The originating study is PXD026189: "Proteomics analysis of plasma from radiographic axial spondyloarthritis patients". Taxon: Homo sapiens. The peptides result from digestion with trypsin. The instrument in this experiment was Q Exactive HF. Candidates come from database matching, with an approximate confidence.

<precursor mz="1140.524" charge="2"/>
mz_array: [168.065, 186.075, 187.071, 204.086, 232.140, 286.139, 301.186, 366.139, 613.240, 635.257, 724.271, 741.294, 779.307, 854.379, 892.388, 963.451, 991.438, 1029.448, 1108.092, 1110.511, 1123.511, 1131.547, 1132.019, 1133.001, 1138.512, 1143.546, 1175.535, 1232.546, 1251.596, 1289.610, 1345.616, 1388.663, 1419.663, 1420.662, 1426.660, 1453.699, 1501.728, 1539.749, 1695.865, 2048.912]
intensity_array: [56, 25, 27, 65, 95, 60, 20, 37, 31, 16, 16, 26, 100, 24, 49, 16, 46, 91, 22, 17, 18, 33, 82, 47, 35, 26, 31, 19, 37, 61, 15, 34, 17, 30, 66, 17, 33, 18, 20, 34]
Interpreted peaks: y2 = 232.140; y5 = 635.257; y7 = 779.307; y8 = 892.388; y9 = 1029.448; y11 = 1289.610; y12 = 1426.660; y13 = 1539.749; b5 = 613.240; b6 = 741.294; b7 = 854.379; b8 = 991.438; b9 = 1138.512; b10 = 1251.596; b11 = 1388.663; b12 = 1501.728; b17 = 2048.912; b6-NH3 = 724.271; a8 = 963.451; a9 = 1110.511; parent-NH3^2+ = 1132.019
Candidates, best first: {"C[Pyro-carbamidomethyl]LNNQQLHFLHIGSC[Carbamidomethyl]QDGR": "70%"}
Measured neutral mass: 2279.033 Da